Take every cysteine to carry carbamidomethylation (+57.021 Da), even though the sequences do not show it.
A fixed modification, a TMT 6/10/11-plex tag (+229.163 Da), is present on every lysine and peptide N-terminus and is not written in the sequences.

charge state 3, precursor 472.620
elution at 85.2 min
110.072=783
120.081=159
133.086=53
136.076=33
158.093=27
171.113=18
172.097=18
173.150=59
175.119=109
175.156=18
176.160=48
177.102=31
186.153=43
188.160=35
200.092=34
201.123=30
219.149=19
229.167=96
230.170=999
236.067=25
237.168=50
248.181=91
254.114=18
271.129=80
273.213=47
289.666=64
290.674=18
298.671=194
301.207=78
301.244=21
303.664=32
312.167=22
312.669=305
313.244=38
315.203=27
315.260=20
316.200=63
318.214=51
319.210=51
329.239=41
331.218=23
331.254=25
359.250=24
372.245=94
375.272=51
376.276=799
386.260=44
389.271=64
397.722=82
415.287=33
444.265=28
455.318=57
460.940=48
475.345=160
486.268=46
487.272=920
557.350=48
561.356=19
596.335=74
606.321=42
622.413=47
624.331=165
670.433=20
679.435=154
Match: AADHLGFVK
ID confidence: firm, 99%
Molecular formula: C60[13C]8H108N14[15N]2O16 | Theoretical neutral mass: 1414.8338 Da | Matched intensity: 71% | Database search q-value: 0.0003 | Source protein: Assimilatory sulfite reductase (ferredoxin) (EHUX00137_LOCUS41674, A0A7S3TPT7) | Location: 355-363 | Protein's organism: Emiliania huxleyi | Observed mass: 1414.838 Da
Ions assigned: 376.276 [y1+ +K]; 475.345 [y2+ +V]; 622.413 [y3+ +F]; 679.435 [y4+ +G]; 301.207 [b1+ +A]; 372.245 [b2+ +A]; 487.272 [b3+ +D]; 624.331 [b4+ +H]; 312.669 [b4++]; 397.722 [b6++ +LG]; 359.250 [y1-NH3+]; 606.321 [b4-H2O+]; 303.664 [b4-H2O++]; 273.213 [a1+]; 596.335 [a4+]; 171.113 [internal-LG]; 110.072 [imm H]; 120.081 [imm F]; 230.170 [whole tag]

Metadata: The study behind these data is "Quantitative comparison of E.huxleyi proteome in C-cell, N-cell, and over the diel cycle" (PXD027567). The sample is from Emiliania huxleyi. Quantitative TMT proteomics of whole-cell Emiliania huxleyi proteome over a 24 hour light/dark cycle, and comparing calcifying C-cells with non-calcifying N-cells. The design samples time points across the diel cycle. The proteins were cleaved with trypsin. The measurements used Q Exactive HF as the mass spectrometer and HCD for fragmentation.